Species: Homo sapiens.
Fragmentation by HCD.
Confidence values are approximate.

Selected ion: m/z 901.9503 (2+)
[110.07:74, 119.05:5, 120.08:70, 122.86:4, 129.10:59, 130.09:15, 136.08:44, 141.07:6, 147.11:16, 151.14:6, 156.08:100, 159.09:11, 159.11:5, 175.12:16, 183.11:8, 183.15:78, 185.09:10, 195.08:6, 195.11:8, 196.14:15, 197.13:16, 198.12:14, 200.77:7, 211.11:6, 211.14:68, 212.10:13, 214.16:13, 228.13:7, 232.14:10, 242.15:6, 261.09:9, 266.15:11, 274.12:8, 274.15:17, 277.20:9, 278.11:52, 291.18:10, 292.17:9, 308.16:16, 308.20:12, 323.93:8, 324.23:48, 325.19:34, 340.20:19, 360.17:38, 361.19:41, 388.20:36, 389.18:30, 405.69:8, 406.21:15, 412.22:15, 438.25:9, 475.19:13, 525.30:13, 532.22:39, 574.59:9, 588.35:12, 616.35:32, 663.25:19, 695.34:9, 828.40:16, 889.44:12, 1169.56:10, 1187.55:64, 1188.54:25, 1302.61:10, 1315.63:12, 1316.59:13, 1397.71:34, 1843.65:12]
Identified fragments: y1 (156.08); y3 (360.17); y4 (475.19); y5 (532.22); y6 (663.25); y11 (1187.55); y13 (1397.71); b2 (292.17); b3 (406.21); b5 (616.35); y11-H2O (1169.56); b2-H2O (274.15); b3-H2O (388.20); b3-NH3 (389.18); a5 (588.35); int(PI-CO) (183.15); int(PS) (185.09); int(PI) (211.14); int(NP) (212.10); int(QL-CO) (214.16); int(QL) (242.15); int(YN) (278.11); int(PIP) (308.20); int(NPI) (325.19); int(PSVQ) (412.22); int(PSVQL) (525.30); Imm-H (110.07); Imm-F (120.08); Imm-Y (136.08)
Possible identities:
* KYNPIPSVQLMGN(deam)GFH (99%)
PTMs: deamidation on N13
Chemical formula: C82H123N21O23S
Error: +2.2 ppm
Intensity explained: 64%
Backbone bonds with an ion: 8 of 15
Precursor neutral mass: 1801.886 Da